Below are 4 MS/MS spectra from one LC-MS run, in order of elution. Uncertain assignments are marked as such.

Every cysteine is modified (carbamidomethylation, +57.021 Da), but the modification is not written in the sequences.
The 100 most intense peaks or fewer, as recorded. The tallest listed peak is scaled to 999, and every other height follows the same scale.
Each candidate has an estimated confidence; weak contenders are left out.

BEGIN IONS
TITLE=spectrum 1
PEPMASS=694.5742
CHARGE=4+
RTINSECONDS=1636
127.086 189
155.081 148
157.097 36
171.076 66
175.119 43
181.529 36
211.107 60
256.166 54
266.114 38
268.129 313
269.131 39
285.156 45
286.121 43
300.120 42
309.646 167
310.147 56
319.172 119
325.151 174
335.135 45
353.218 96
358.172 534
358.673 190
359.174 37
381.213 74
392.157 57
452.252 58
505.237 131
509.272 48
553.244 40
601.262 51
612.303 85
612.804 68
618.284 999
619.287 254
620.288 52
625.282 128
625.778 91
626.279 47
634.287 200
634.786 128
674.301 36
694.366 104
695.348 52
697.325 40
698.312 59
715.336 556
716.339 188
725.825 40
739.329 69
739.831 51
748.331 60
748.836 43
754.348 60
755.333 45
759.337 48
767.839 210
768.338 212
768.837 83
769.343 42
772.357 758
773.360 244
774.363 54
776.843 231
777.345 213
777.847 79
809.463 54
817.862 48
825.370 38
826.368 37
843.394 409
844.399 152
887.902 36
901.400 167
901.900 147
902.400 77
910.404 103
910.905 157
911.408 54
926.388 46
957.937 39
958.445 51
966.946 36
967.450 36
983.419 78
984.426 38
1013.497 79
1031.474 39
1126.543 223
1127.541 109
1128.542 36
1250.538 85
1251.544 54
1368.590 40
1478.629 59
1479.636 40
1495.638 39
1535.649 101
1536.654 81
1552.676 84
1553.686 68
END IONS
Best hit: QGPSGSSGERGPP(ox)GPMGPP(ox)GLAGPP(ox)GESGR (75%)
Interpreted peaks: 127.09 [internal GP-CO], 155.08 [internal GP], 171.08 [internal P(ox)G], 175.12 [y_1], 211.11 [internal PP(ox)], 266.11 [b_3-NH3], 268.13 [internal GPP(ox)], 269.13 [internal GPP(ox)+i], 286.12 [internal GPM], 300.12 [internal P(ox)GE], 309.65 [y_6²⁺], 310.15 [y_6²⁺+i], 319.17 [y_3], 325.15 [internal GPP(ox)G], 358.17 [y_7²⁺], 358.67 [y_7²⁺+i], 359.17 [y_7²⁺+2i], 381.21 [internal PP(ox)GL], 452.25 [internal PP(ox)GLA], 505.24 [y_5], 509.27 [internal PP(ox)GLAG], 553.24 [internal PP(ox)GPMG], 601.26 [b_7], 612.30 [y_13²⁺], 612.80 [y_13²⁺+i], 618.28 [y_6], 619.29 [y_6+i], 620.29 [y_6+2i], 625.28 [b_14-H2O²⁺], 625.78 [b_14-H2O²⁺+i], 626.28 [b_14-H2O²⁺+2i], 634.29 [b_14²⁺], 634.79 [b_14²⁺+i], 674.30 [b_15-NH3²⁺], 697.33 [y_7-H2O], 698.31 [y_7-NH3], 715.34 [y_7], 716.34 [y_7+i], 739.33 [b_16-H2O²⁺], 739.83 [b_16-H2O²⁺+i], 748.33 [b_16²⁺], 748.84 [b_16²⁺+i], 754.35 [y_8-H2O], 755.33 [y_8-NH3], 767.84 [b_17-H2O²⁺], 768.34 [b_17-H2O²⁺+i], 768.84 [b_17-H2O²⁺+2i], 769.34 [b_17-H2O²⁺+3i], 772.36 [y_8], 773.36 [y_8+i], 774.36 [y_8+2i], 776.84 [b_17²⁺], 777.35 [b_17²⁺+i], 777.85 [b_17²⁺+2i], 825.37 [b_18²⁺], 843.39 [y_9], 844.40 [y_9+i], 901.40 [b_20-H2O²⁺], 901.90 [b_20-H2O²⁺+i], 902.40 [b_20-H2O²⁺+2i], 910.40 [b_20²⁺], 910.91 [b_20²⁺+i], 911.41 [b_20²⁺+2i], 926.39 [b_10-NH3], 957.94 [b_21-H2O²⁺], 958.45 [b_21-H2O²⁺+i], 966.95 [b_21²⁺], 967.45 [b_21²⁺+i], 983.42 [b_11-NH3], 984.43 [b_11-NH3+i], 1013.50 [y_11], 1126.54 [y_12], 1127.54 [y_12+i], 1128.54 [y_12+2i], 1250.54 [b_14-NH3], 1251.54 [b_14-NH3+i], 1478.63 [b_16-NH3], 1479.64 [b_16-NH3+i], 1535.65 [b_17-NH3], 1536.65 [b_17-NH3+i], 1552.68 [b_17], 1553.69 [b_17+i]

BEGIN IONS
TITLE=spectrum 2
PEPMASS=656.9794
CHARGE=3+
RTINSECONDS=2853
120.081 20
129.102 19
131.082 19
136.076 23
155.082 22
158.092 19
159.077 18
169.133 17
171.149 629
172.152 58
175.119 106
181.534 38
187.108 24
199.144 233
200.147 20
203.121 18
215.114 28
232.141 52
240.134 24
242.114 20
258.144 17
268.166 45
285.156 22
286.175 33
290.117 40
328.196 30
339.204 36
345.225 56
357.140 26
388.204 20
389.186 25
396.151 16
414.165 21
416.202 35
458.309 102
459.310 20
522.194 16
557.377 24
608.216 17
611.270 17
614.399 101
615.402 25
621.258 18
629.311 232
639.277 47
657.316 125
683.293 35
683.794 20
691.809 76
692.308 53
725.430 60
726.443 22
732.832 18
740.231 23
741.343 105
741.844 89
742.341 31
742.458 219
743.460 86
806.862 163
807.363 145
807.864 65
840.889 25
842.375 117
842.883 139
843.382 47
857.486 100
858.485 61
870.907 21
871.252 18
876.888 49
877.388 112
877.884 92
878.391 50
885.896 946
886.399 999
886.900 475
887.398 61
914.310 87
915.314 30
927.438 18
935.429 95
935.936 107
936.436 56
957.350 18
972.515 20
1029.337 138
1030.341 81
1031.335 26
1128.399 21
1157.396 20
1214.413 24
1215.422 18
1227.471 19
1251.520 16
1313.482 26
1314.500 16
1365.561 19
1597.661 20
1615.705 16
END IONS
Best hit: VVSAMVNCNDDQGVLLGR with a sodium ion in place of a proton (+21.982 Da); the site is not settled (90%)
Interpreted peaks: 131.08 [internal SA-CO], 158.09 [y_1-NH3], 159.08 [internal SA], 171.15 [a_2], 172.15 [a_2+i], 175.12 [y_1], 187.11 [internal VS], 199.14 [b_2], 200.15 [b_2+i], 215.11 [y_2-NH3], 232.14 [y_2], 240.13 [internal VSA-H2O], 258.14 [internal VSA], 268.17 [b_3-H2O], 285.16 [internal QGV], 286.18 [b_3], 290.12 [internal SAM], 328.20 [y_3-NH3], 339.20 [b_4-H2O], 345.23 [y_3], 389.19 [internal VSAM], 458.31 [y_4], 459.31 [y_4+i], 557.38 [y_5], 614.40 [y_6], 615.40 [y_6+i], 683.29 [y_12-NH3²⁺], 683.79 [y_12-NH3²⁺+i], 691.81 [y_12²⁺], 692.31 [y_12²⁺+i], 725.43 [y_7-NH3], 732.83 [y_13-NH3²⁺], 741.34 [y_13²⁺], 741.84 [y_13²⁺+i], 742.34 [y_13²⁺+2i], 742.46 [y_7], 743.46 [y_7+i], 806.86 [y_14²⁺], 807.36 [y_14²⁺+i], 807.86 [y_14²⁺+2i], 842.38 [y_15²⁺], 842.88 [y_15²⁺+i], 843.38 [y_15²⁺+2i], 857.49 [y_8], 858.49 [y_8+i], 876.89 [y_16-H2O²⁺], 877.39 [y_16-NH3²⁺], 877.88 [y_16-NH3²⁺+i], 878.39 [y_16-NH3²⁺+2i], 885.90 [y_16²⁺], 886.40 [y_16²⁺+i], 886.90 [y_16²⁺+2i], 887.40 [y_16²⁺+3i], 935.43 [y_17²⁺], 935.94 [y_17²⁺+i], 936.44 [y_17²⁺+2i], 1227.47 [b_11]

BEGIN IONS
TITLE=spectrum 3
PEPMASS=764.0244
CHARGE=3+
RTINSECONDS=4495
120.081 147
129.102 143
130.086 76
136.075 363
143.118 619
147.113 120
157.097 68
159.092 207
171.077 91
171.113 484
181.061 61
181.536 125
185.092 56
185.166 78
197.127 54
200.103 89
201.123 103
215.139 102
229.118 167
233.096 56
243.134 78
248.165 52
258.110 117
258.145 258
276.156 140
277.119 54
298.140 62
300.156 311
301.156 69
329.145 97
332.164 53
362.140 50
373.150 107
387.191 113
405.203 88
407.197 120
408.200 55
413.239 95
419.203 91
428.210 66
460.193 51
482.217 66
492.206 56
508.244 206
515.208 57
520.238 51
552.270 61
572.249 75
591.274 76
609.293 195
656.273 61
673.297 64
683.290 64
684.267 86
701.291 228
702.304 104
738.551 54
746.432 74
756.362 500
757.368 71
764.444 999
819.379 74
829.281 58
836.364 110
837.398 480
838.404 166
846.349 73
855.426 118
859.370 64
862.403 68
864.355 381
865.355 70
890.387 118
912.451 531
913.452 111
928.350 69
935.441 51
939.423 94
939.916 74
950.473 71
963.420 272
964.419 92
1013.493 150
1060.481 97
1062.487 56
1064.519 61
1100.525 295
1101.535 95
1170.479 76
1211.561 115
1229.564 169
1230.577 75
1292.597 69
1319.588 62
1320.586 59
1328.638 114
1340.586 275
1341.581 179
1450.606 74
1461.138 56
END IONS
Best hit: AVEIVAQEMMTDLPSTFEEK with a sodium ion in place of a proton (+21.982 Da); the site is not settled (90%)
Interpreted peaks: 120.08 [imm F], 129.10 [y_1-H2O], 130.09 [y_1-NH3], 143.12 [a_2], 147.11 [y_1], 171.11 [b_2], 258.15 [y_2-H2O], 276.16 [y_2], 300.16 [b_3], 329.15 [internal AQE], 387.19 [y_3-H2O], 405.20 [y_3], 413.24 [b_4], 419.20 [y_7²⁺], 552.27 [y_4], 819.38 [y_7-H2O], 837.40 [y_7], 838.40 [y_7+i], 939.42 [y_16²⁺], 950.47 [y_8], 1060.48 [y_18²⁺], 1319.59 [y_11], 1320.59 [y_11+i], 1340.59 [b_12], 1341.58 [b_12+i], 1450.61 [y_12]

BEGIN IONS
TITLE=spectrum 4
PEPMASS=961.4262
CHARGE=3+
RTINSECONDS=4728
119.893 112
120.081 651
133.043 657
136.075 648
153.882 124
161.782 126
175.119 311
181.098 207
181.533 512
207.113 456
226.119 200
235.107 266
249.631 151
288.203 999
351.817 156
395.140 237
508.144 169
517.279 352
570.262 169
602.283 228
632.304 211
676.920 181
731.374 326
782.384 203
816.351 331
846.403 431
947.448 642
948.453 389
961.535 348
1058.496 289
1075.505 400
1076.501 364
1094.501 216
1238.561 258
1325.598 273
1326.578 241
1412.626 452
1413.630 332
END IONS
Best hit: SFCPTTCGIADFLSSYQTDVDNDLR (99%)
Interpreted peaks: 120.08 [imm F], 133.04 [imm C(cam)], 136.08 [imm Y], 175.12 [y_1], 207.11 [a_2], 235.11 [b_2], 288.20 [y_2], 395.14 [b_3], 517.28 [y_4], 632.30 [y_5], 731.37 [y_6], 846.40 [y_7], 947.45 [y_8], 948.45 [y_8+i], 1058.50 [y_9-NH3], 1075.51 [y_9], 1076.50 [y_9+i], 1238.56 [y_10], 1325.60 [y_11], 1412.63 [y_12], 1413.63 [y_12+i]

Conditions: The sample derives from Mus musculus. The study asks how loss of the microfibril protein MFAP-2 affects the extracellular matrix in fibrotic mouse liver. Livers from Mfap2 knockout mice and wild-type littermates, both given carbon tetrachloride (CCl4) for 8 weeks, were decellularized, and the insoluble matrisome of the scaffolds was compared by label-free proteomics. Recorded for this sample: material: liver extracellular matrix scaffold; genotype: wild type (Mfap2+/+ littermate); treatment: carbon tetrachloride (CCl4) injection; time: 8 weeks of CCl4; extract: decellularized insoluble matrix, in-solution digest. The enzyme used for digestion was trypsin. Precursors were fragmented using HCD; instrument: LTQ Orbitrap Elite.